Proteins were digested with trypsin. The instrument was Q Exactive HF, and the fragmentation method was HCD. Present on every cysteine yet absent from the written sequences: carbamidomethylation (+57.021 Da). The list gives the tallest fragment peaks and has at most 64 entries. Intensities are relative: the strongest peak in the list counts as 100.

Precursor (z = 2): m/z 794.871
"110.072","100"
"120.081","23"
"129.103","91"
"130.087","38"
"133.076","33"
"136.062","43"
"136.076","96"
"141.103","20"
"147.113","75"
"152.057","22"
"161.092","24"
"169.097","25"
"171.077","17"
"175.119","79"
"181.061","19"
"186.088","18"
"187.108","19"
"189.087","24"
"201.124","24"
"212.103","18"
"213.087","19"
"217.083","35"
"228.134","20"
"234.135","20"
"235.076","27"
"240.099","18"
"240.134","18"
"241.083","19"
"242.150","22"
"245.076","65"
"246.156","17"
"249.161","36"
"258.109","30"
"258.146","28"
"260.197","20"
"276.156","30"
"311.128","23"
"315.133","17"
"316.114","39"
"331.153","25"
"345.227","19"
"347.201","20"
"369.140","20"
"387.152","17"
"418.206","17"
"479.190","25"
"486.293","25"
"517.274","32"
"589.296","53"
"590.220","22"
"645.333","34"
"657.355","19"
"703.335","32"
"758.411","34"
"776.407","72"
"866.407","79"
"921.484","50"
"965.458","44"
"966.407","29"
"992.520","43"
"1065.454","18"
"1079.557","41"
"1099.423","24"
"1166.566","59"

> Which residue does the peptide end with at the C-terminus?
The residue is arginine (R).

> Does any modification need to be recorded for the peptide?
Yes, specifically oxidation on M4.

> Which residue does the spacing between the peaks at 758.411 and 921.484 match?
Observed 163.073, residue mass 163.063, matched to tyrosine (Y).

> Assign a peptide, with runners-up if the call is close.
TSSM[+15.9949]SSAYLQGDVAR
Confidence: 0.99
Lower-ranked matches: none close

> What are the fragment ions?
136.076 Imm-Y, 175.119 y1, 1166.566 y11, 921.484 y8, 992.520 y9, 1079.557 y10, 758.411 y7, 645.333 y6, 517.274 y5, 258.109 b3-H2O, 161.092 a2, 189.087 b2, 345.227 y3, 246.156 y2, 171.077 b2-H2O